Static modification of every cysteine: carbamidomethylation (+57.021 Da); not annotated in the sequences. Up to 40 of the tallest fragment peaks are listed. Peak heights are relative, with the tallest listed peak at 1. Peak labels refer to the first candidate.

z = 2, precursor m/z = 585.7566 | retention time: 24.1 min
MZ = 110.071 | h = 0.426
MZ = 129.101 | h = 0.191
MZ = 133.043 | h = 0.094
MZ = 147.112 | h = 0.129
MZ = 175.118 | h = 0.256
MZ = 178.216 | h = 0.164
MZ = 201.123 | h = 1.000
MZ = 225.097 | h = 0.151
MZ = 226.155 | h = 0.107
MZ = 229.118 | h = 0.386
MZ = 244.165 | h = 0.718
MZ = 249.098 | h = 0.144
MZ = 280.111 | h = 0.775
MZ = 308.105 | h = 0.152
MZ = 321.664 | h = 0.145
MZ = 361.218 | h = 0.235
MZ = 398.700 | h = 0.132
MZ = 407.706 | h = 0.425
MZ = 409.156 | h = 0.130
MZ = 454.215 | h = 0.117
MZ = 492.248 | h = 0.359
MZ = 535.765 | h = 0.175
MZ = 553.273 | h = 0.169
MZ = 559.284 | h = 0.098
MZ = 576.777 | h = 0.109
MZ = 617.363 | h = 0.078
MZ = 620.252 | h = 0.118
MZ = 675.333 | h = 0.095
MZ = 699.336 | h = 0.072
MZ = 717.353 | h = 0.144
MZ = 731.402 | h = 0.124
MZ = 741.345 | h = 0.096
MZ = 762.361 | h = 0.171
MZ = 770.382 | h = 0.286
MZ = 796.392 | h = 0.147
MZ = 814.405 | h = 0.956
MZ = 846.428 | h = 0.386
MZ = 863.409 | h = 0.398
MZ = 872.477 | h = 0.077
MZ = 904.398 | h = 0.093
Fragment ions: 147.112 is y1 +K, 244.165 is y2 +P, 675.333 is y7, 762.361 is y8 +S, 863.409 is y9 +T, 308.105 is b2 +CF, 409.156 is b3 +T, 129.101 is y1-18, 226.155 is y2-18, 133.043 is a1, 280.111 is a2
Top hit: CFTSGTTGDPK - secure, 99%
PTMs: only the fixed ones; Molecular formula: C48H75N13O19S; Backbone bonds with an ion: 5 of 10; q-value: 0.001; Source protein: Long-chain-fatty-acid--CoA ligase 5 (ACSL5, Q9ULC5); Protein's organism: Homo sapiens; Order taken from the database: C1-F2, G5-D9

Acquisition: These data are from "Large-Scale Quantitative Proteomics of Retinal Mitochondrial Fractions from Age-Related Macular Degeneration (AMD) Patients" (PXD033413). This one is from Homo sapiens. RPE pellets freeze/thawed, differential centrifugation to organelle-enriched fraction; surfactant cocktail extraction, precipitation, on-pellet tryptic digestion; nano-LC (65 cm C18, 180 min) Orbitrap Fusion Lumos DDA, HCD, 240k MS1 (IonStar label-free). Recorded for this sample: material: retinal pigment epithelium, organelle-enriched fraction; clinical group: early AMD (Minnesota Grading System stage 2). Proteins were subjected to digestion with trypsin. For these measurements the instrument was Orbitrap Fusion Lumos.